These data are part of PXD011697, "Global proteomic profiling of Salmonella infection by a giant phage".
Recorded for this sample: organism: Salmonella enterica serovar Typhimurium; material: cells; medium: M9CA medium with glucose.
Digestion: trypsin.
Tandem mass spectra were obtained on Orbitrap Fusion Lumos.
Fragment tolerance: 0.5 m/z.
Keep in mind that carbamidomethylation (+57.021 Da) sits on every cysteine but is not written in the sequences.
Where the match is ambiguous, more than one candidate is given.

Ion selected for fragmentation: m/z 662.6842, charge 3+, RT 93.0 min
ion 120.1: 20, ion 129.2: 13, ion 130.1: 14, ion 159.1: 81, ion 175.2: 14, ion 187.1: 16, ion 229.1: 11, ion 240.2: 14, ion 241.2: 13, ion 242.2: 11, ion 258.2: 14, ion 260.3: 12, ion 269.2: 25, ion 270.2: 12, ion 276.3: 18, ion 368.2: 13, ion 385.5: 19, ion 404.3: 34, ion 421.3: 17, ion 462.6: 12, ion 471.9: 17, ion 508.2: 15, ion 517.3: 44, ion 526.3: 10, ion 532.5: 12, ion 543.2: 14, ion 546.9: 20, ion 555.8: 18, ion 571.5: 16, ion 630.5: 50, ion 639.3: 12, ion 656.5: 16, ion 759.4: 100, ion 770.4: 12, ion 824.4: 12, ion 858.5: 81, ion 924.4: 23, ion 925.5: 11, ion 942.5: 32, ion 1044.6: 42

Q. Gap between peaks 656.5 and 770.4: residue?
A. Gap 113.9: asparagine (N), residue mass 114.0.

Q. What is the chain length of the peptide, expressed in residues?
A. It has 17 residues.

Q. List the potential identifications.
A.
#1 QQQSALNATWVELLQTR | 99%

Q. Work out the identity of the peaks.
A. 159.1 imm(W), 175.2 y1, 229.1 a2, 240.2 b2-NH3, 258.2 y2-H2O, 276.3 y2, 368.2 b3-NH3, 404.3 y3, 421.3 b8 2+, 471.9 b9 2+, 517.3 y4, 526.3 b5-NH3, 543.2 b5, 555.8 b10-H2O 2+, 630.5 y5, 639.3 b6-NH3, 656.5 b6, 759.4 y6, 770.4 b7, 858.5 y7, 942.5 b9, 1044.6 y8

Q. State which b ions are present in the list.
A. b5, b6, b7, b8 and b9.

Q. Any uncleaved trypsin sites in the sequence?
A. No site was missed.

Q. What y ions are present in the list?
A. y1, y2, y3, y4, y5, y6, y7 and y8.

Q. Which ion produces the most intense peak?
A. The peak at m/z 759.4 is assigned to y6, which represents the last 6 residues (ELLQTR), charge 1+.